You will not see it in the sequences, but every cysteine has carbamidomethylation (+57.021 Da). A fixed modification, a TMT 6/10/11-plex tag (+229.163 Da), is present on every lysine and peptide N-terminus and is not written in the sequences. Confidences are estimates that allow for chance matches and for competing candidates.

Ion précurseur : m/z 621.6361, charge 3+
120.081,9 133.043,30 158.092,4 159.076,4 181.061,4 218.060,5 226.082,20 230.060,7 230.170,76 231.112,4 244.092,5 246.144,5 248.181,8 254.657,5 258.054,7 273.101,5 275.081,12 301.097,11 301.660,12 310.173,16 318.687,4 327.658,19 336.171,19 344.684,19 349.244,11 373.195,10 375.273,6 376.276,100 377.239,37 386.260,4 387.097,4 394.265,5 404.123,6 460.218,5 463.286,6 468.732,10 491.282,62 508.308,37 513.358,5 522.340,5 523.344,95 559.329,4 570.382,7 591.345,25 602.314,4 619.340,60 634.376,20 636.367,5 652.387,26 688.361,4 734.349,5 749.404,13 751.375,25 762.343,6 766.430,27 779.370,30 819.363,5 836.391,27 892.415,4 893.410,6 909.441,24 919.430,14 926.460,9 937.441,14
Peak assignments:
* 376.28 = y(1) +K
* 523.34 = y(2) +F
* 652.39 = y(3) +E
* 766.43 = y(4) +N
* 926.46 = y(5) +C
* 377.24 = b(1) +F
* 491.28 = b(2) +N
* 619.34 = b(3) +Q
* 779.37 = b(4) +C
* 836.39 = b(5) +G
* 937.44 = b(6) +T
* 634.38 = y(3)-H2O
* 749.40 = y(4)-NH3
* 909.44 = y(5)-NH3
* 602.31 = b(3)-NH3
* 762.34 = b(4)-NH3
* 819.36 = b(5)-NH3
* 919.43 = b(6)-H2O
* 349.24 = a(1)
* 463.29 = a(2)
* 591.35 = a(3)
* 751.38 = a(4)
* 159.08 = int GT
* 218.06 = int CG
* 226.08 = int NE-H2O
* 244.09 = int NE
* 275.08 = int CN
* 404.12 = int CNE
* 120.08 = imm. F
* 133.04 = imm. C(cam)
* 230.17 = intact tag
Ranking: {"FNQCGTCNEFK": 0.99}
PTMs: only the fixed ones | Elemental formula: C74[13C]8H125N19[15N]2O24S2 | Error: +0.4 ppm | Explained intensity: 75% | Cleavages seen: 10 of 10 | Organism: Homo sapiens

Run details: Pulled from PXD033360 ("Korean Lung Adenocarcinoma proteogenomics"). Taxon: Homo sapiens. Sample conditions: material: lung tissue; clinical group: never-smoker lung adenocarcinoma without EGFR or ALK alteration; extract: tryptic peptides, high-pH reversed-phase fraction, global proteome; fraction: 23. Cleaved with trypsin. Fragmentation was carried out by HCD, with Q Exactive as the instrument.